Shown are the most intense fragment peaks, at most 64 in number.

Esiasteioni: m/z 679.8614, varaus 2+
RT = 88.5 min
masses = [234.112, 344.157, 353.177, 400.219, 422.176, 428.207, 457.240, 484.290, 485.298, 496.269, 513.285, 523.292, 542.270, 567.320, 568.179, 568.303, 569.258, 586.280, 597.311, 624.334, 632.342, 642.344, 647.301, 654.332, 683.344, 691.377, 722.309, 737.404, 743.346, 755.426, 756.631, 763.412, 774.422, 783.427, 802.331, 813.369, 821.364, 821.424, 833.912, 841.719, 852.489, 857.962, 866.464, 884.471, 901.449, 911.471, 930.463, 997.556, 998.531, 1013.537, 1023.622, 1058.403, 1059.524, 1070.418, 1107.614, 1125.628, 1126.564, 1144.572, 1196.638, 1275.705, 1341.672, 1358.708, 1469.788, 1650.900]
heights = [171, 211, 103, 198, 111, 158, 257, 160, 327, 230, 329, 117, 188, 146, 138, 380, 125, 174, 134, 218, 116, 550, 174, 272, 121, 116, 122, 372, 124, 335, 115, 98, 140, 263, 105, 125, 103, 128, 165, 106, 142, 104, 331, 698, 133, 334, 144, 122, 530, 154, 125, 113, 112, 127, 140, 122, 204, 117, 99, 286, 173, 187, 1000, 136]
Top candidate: TLQGLEIELQSQ - 0.50 or TIQGLEIELQSQ - 0.50
Fragment ions (top candidate):
b(8)	884.471
b(6)	642.344
y(9)-H2O	998.531
b(7)	755.426
b(8)-H2O	866.464
y(4)-H2O	457.240
b(5)-NH3	496.269
b(6)-H2O	624.334
y(3)-H2O	344.157
y(10)-H2O	1126.564
b(4)	400.219
precursor	1358.708
y(5)-H2O	586.280
y(2)	234.112
b(10)-H2O	1107.614
b(10)	1125.628
b(9)	997.556
y(10)	1144.572

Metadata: This one is from Homo sapiens. Sample conditions: material: esophageal biopsy. Enzymatic digestion was performed using trypsin. Instrument of acquisition: timsTOF Pro 2.